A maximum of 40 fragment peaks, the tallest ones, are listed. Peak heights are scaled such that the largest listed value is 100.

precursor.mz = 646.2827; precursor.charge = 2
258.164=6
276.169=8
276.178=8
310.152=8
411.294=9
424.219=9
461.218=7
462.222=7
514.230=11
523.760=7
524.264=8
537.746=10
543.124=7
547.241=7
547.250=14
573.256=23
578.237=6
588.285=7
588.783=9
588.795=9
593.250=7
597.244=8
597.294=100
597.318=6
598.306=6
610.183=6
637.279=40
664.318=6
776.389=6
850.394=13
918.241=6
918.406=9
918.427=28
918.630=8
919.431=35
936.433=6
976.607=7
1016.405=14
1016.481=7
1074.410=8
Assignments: 258.16 b2-H2O, 276.17 b2, 523.76 y11-H3PO4 2+, 524.26 y11-H3PO4 2+ isotope, 547.25 b5-H3PO4, 597.29 p-H3PO4 2+, 637.28 p-H2O 2+, 918.41 y10-H3PO4, 1016.41 y10, 1074.41 b10
Hits:
* FKSDS[+79.9663]GSLGDAK [low]
* FKS[+79.9663]DSGSLGDAK [very low]
* FKSDSGS[+79.9663]LGDAK [very low]
The site of the modification is ambiguous.
Protein: Rho GTPase-activating protein 21 (ARHGAP21, Q5T5U3)
Species: Homo sapiens
Observed mass: 1290.551 Da

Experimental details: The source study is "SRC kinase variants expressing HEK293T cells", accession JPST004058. Organism: Homo sapiens. Experimental condition: strain: HEK293T; material: cell lysate; extract: TiO2 phosphopeptide enrichment. The protease used was trypsin.